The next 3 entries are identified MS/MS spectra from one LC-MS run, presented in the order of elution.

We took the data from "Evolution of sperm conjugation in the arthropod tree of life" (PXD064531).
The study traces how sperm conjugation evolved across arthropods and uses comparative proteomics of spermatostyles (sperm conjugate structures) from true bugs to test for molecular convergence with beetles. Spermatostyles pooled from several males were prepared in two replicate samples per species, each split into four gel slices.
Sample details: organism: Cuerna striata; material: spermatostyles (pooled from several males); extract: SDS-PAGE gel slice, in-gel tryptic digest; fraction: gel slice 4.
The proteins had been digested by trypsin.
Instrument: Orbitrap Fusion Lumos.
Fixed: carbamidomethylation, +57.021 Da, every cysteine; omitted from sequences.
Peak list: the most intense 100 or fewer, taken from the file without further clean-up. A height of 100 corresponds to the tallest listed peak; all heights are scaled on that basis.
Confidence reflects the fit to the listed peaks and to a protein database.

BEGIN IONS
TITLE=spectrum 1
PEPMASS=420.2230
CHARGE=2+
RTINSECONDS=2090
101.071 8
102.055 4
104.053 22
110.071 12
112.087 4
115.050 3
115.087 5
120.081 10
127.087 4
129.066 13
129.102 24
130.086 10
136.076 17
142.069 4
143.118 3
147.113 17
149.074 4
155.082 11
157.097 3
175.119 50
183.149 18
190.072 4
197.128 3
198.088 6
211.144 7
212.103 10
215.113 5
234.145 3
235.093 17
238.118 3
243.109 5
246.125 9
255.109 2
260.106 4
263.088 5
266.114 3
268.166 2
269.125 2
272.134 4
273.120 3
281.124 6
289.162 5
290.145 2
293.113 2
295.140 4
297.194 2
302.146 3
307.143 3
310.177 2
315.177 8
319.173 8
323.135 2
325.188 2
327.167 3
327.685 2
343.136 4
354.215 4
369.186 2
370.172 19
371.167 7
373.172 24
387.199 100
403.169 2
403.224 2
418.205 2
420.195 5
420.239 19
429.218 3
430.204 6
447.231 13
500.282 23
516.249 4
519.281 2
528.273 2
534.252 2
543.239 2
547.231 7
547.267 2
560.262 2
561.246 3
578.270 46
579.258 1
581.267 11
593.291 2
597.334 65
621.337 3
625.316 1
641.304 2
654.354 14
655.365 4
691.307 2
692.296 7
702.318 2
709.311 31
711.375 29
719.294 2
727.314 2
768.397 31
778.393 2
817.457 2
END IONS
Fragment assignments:
* 175.119 = y1+ +R
* 290.145 = y2+ +D
* 387.199 = y3+ +P
* 500.282 = y4+ +L
* 597.334 = y5+ +P
* 654.354 = y6+ +G
* 327.685 = y6++
* 711.375 = y7+ +G
* 768.397 = y8+ +G
* 129.066 = b2+ +AG
* 243.109 = b4+ +GG
* 272.134 = y2-H2O+
* 273.120 = y2-NH3+
* 369.186 = y3-H2O+
* 370.172 = y3-NH3+
* 319.173 = y6-NH3++
* 101.071 = a2+
* 215.113 = a4+
* 115.050 = int GG
* 127.087 = int GP-CO
* 155.082 = int GP
* 183.149 = int PL-CO
* 211.144 = int PL
* 212.103 = int GGP
* 268.166 = int GPL
* 269.125 = int GGGP
* 325.188 = int GGPL
* 112.087 = imm. R-NH3
Matches:
1) AGGGPLPDR [very strong, 99%]
Elemental formula: C35H58N12O12; Monoisotopic mass: 838.4297 Da

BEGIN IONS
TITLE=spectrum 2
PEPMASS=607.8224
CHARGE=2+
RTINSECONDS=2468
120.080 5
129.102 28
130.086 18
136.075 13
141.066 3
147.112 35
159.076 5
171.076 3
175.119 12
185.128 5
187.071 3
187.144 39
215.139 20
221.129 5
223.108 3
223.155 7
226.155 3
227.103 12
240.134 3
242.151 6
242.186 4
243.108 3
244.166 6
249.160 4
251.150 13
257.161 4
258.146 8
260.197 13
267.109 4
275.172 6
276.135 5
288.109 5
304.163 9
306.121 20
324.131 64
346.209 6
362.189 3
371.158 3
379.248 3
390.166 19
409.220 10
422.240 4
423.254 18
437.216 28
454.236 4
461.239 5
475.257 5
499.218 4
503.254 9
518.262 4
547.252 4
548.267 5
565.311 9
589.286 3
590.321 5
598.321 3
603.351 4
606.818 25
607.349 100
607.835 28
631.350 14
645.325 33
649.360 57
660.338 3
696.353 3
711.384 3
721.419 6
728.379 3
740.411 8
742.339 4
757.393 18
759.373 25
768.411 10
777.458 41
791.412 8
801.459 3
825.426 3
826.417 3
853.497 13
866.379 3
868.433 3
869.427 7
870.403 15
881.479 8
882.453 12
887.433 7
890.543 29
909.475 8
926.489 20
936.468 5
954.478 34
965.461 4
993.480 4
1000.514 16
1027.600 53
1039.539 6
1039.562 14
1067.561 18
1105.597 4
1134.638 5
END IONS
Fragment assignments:
* 147.112 = y1+ +K
* 275.172 = y2+ +Q
* 346.209 = y3+ +A
* 461.239 = y4+ +D
* 548.267 = y5+ +S
* 645.325 = y6+ +P
* 759.373 = y7+ +N
* 887.433 = y8+ +Q
* 1000.514 = y9+ +I
* 215.139 = b2+ +TI
* 869.427 = b8+
* 129.102 = y1-H2O+
* 130.086 = y1-NH3+
* 257.161 = y2-H2O+
* 258.146 = y2-NH3+
* 742.339 = y7-NH3+
* 870.403 = y8-NH3+
* 649.360 = b6-H2O+
* 187.144 = a2+
* 371.158 = int PSDA
* 499.218 = int PSDAQ
Matches:
1) TIIQNPSDAQK [very strong, 99%]
Elemental formula: C51H87N15O19; Monoisotopic mass: 1213.6303 Da
Probable co-eluting peptide: GEHLKPEYLK (2+, m/z 607.33): b2+ 187.071, y2+ 260.197, b3+ 324.131, b4+ 437.216, b5+ 565.311, y6+ 777.458, b7+ 791.412, y7+ 890.543, y8+ 1027.600, b9+ 1067.561

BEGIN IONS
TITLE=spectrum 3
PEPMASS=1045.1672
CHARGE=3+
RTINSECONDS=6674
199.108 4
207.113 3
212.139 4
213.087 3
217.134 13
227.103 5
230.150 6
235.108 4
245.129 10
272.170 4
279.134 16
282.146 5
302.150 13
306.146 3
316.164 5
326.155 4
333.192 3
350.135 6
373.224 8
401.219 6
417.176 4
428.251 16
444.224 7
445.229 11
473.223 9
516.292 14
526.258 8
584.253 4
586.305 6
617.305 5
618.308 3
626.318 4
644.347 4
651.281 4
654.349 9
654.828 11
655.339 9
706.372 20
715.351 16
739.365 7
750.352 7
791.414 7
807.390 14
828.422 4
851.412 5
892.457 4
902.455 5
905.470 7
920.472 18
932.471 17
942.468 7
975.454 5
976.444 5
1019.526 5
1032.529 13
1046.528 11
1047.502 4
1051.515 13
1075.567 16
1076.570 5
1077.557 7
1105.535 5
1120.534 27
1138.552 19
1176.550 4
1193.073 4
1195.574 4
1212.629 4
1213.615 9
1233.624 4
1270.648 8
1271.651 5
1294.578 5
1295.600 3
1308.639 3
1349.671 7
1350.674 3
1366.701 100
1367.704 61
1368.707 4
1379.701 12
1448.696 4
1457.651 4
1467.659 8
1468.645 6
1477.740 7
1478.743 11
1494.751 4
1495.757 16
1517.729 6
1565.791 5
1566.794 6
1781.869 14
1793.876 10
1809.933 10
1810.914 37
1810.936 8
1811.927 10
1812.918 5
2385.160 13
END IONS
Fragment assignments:
* 272.170 = y2+ +PR
* 516.292 = y4+ +PF
* 644.347 = y5+ +Q
* 791.414 = y6+ +F
* 1075.567 = y9+ +GNL
* 1212.629 = y10+ +H
* 1366.701 = y12+ +PG
* 1494.751 = y13+ +Q
* 1565.791 = y14+ +A
* 1809.933 = y16+ +PF
* 905.470 = y16++
* 1019.526 = y18++ +LD
* 1120.534 = y20++ +SD
* 235.108 = b2+ +YA
* 350.135 = b3+ +D
* 651.281 = b6+ +PFG
* 750.352 = b7+ +V
* 1349.671 = y12-NH3+
* 1477.740 = y13-NH3+
* 739.365 = y13-NH3++
* 207.113 = a2+
* 302.150 = int PFG
* 316.164 = int PFA
* 401.219 = int PFGV
* 417.176 = int DPFG
* 444.224 = int PFAQ
* 1076.570 = y9+ M+1
* 1350.674 = y12-NH3+ M+1
* 1367.704 = y12+ M+1
* 1368.707 = y12+ M+2
* 1478.743 = y13-NH3+ M+1
* 1566.794 = y14+ M+1
* 1810.936 = y16+ M+1
* 1811.927 = y16+ M+2
* 1812.918 = y16+ M+3
Matches:
1) YADPFGVGSSDLDPFAQPGHGNLFQPFPR [very strong, 99%]
Elemental formula: C145H201N37O42; Monoisotopic mass: 3132.4730 Da